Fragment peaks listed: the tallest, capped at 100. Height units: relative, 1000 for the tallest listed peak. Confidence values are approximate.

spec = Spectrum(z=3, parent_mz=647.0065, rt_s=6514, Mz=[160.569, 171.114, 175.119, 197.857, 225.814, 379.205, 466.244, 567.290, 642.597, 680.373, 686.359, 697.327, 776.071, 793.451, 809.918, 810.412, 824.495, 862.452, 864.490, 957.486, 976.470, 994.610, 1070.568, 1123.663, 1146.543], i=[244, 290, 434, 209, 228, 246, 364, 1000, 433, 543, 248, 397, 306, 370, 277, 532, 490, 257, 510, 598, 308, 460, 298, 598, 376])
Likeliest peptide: IFHTEFGSGVAILTGAYR, 90%
PTMs: none
Theoretical neutral mass: 1937.9999 Da
Mass error: -1.2 ppm
Explained intensity: 39%
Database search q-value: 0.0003
Source protein: Vacuolar protein sorting-associated protein 16 homolog (Vps16, Q920Q4)
Position in protein: 135-152
Species: Mus musculus
Residues the ladder does not order: I1-G9, G15-Y17
What each peak is:
mz,ion
175.119,y1
466.244,y4
567.290,y5
680.373,y6
793.451,y7
864.490,y8
976.470,b9
1146.543,b11

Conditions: The origin of the sample is Mus musculus. Protease used: trypsin. The instrument was Orbitrap Exploris 480, and the fragmentation method was HCD.